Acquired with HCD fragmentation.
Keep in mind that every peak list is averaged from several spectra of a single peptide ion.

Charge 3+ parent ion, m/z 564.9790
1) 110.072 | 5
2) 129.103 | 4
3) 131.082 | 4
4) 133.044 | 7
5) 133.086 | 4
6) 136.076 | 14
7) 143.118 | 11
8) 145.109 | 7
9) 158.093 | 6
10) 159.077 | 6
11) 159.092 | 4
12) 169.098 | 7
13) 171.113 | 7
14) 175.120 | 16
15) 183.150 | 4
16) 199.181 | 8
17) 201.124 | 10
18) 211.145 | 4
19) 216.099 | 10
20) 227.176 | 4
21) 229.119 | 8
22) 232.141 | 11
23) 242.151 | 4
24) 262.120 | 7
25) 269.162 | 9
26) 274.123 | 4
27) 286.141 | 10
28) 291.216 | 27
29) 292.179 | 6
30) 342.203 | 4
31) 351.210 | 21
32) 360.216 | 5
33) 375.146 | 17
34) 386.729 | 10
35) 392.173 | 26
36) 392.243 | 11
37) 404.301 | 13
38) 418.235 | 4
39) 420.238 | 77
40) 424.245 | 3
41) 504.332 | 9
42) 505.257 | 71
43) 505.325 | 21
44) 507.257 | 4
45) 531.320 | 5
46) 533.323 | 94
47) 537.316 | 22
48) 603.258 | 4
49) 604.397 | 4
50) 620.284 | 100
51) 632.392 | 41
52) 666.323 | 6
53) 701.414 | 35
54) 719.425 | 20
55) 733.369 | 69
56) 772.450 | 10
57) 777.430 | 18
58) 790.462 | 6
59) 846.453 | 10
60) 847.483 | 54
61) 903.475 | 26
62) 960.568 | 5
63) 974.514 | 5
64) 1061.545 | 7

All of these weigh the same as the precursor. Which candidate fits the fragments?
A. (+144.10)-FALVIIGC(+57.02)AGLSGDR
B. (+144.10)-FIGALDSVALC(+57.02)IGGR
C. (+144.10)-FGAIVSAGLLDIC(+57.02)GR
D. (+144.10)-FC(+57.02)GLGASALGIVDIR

Choose C, (+144.10)-FGAIVSAGLLDIC(+57.02)GR. How many b and y ions match? 2 for A, 4 for B, 18 for C and 2 for D.

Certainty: 99%
Peak assignments: int(SA-CO) at 131.08, C(cam) immonium at 133.04, int(GL-CO) at 143.12, tag ion at 145.11, y1-NH3 at 158.09, int(SA) at 159.08, int(GL) at 171.11, y1 at 175.12, int(LL-CO) at 199.18, int(LD-CO) at 201.12, int(SAG) at 216.10, int(LL) at 227.18, int(LD) at 229.12, y2 at 232.14, int(GAI) at 242.15, int(IC(+57.02)) at 274.12, b1 at 292.18, int(LLD) at 342.20, y3-NH3 at 375.15, y3 at 392.17, a3 at 392.24, b3 at 420.24, y4 at 505.26, a4 at 505.33, b4 at 533.32, y5-NH3 at 603.26, a5 at 604.40, y5 at 620.28, b5 at 632.39, b6-H2O at 701.41, b6 at 719.43, y6 at 733.37, b7-H2O at 772.45, b7 at 790.46, y7 at 846.45, b8 at 847.48, y8 at 903.48, b9 at 960.57, y9 at 974.51, y10 at 1061.55